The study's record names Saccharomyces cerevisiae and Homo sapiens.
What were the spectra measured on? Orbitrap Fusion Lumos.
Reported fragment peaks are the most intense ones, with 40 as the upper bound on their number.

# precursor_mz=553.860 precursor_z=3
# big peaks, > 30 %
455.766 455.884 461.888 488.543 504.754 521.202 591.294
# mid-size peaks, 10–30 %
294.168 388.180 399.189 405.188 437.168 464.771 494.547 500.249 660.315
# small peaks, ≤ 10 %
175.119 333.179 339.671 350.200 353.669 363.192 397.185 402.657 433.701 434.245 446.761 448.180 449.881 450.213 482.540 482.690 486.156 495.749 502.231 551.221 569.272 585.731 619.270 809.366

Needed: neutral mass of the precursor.
1658.558 Da, which is the difference m/z − 1.00728 multiplied by 3.

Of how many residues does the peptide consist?
Residues: 12.

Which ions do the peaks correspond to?
175.119 (y1+), 294.168 (b2+), 399.189 (y7-H3PO4++), 402.657 (b6-H3PO4++), 448.180 (y7++), 482.690 (y8-H3PO4++), 486.156 (b7-H3PO4++), 500.249 (b4-H3PO4+), 521.202 (prec-H3PO4+++), 551.221 (y9-H3PO4++), 591.294 (y5+), 660.315 (y6-H3PO4+)

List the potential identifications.
- RHS(ph)HS(ph)HS(ph)PMSTR	0.99

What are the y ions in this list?
y1, y5 and y7.

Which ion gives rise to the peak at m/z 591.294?
Ion: y5+. m/z: 591.294. Corresponds to the last 5 residues (PMSTR), charge 1+.

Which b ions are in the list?
b2.